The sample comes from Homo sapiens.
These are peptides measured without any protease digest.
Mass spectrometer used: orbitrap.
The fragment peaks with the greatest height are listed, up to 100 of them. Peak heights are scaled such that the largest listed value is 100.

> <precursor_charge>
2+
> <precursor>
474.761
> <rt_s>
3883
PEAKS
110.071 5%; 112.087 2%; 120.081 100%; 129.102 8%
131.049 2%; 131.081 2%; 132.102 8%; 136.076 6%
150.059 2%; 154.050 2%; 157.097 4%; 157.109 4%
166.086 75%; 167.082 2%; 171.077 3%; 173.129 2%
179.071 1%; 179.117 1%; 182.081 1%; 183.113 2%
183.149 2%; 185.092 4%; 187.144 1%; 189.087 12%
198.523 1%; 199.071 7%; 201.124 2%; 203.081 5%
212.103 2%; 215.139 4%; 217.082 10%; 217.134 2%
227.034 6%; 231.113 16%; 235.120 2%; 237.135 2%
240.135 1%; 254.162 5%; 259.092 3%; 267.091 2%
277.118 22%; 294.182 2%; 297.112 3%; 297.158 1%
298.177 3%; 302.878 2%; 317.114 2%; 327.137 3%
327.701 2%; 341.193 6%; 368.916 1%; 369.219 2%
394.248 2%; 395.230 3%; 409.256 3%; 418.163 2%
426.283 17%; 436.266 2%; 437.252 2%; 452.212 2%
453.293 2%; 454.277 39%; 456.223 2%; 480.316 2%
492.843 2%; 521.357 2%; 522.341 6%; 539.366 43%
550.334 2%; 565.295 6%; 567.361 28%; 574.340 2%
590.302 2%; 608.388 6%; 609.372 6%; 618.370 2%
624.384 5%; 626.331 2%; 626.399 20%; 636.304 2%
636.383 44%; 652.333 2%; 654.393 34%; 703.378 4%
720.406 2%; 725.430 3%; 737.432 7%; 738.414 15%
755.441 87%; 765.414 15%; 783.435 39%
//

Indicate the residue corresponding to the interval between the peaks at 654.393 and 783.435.
For a gap of 129.042, the match is glutamate (E), with residue mass 129.043.

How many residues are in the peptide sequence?
Residues: 8.

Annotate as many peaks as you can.
- y1+, 166.086
- b2+, 254.162
- b3+, 341.193
- b4+, 454.277
- b5+, 567.361
- b6+, 654.393
- b6++, 327.701
- b7+, 783.435
- y2-H2O+, 277.118
- b2-NH3+, 237.135
- b4-H2O+, 436.266
- b4-NH3+, 437.252
- b5-NH3+, 550.334
- b6-H2O+, 636.383
- a4+, 426.283
- a5+, 539.366
- a6+, 626.399
- a7+, 755.441
- internal-PS-CO, 157.097
- internal-PS-H2O, 167.082
- internal-SL-CO, 173.129
- internal-SL-H2O, 183.113
- internal-PS, 185.092
- internal-SE-CO, 189.087
- internal-SE-H2O, 199.071
- internal-SL, 201.124
- internal-SE, 217.082
- internal-PSL, 298.177
- imm(R-NH3), 112.087
- imm(F), 120.081

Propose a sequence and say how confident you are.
{"RPSLLSEF": "confident"}

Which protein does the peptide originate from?
Nuclear receptor corepressor 1 (NCOR1, O75376), residues 68 to 75 (other genes whose proteins hold it: 1).

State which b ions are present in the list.
b2, b3, b4, b5, b6 and b7.

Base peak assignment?
That's imm(F) at m/z 120.081, in other words the immonium ion of phenylalanine.

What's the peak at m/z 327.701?
What appears at m/z 327.701 is b6++, namely the first 6 residues (RPSLLS), charge 2+.